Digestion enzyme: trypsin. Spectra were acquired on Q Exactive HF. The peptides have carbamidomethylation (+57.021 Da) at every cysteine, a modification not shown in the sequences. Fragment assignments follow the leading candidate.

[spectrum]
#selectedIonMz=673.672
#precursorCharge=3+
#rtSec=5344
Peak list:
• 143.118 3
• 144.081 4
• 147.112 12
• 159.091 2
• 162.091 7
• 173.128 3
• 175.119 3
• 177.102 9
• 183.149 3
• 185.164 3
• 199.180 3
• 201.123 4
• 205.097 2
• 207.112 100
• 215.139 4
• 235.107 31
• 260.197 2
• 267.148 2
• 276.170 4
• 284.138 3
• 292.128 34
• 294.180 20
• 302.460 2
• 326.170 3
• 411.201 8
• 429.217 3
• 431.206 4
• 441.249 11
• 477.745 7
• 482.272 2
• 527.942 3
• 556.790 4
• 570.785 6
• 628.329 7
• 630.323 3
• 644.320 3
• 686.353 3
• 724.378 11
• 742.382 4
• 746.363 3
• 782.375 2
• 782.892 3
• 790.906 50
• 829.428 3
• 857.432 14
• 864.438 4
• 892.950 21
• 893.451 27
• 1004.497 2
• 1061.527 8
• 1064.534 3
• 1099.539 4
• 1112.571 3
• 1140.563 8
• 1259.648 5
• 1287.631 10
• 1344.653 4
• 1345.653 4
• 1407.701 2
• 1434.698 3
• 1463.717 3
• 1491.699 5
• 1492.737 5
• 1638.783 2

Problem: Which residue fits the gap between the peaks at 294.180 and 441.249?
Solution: The gap equals 147.069 and corresponds to phenylalanine (F), which has a residue mass of 147.068.

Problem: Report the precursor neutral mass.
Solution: First m/z − 1.00728, then × 3: 2017.994 Da.

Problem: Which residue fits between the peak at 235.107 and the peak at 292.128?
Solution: The gap is 57.021, which matches glycine (G), residue mass 57.021.

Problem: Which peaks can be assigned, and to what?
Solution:
ion	m/z
y1 +K	147.112
y2 +F	294.180
y3 +F	441.249
y5 +PW	724.378
y8 +PMF	1099.539
y9^2 +R	628.329
y11^2 +LD	742.382
y12^2 +P	790.906
y13^2 +F	864.438
y14^2 +G	892.950
b2 +SF	235.107
b3 +G	292.128
y2-H2O	276.170
a2	207.112
internal FG-CO	177.102
internal FG	205.097
internal PW	284.138
internal PLD	326.170
internal FPW	431.206
internal PLDR	482.272
imm. W	159.091
y14^2 M+1	893.451

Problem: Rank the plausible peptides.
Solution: SFGFPLDRPMFPWFFK
Confidence: 99%

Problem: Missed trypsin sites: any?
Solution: None present.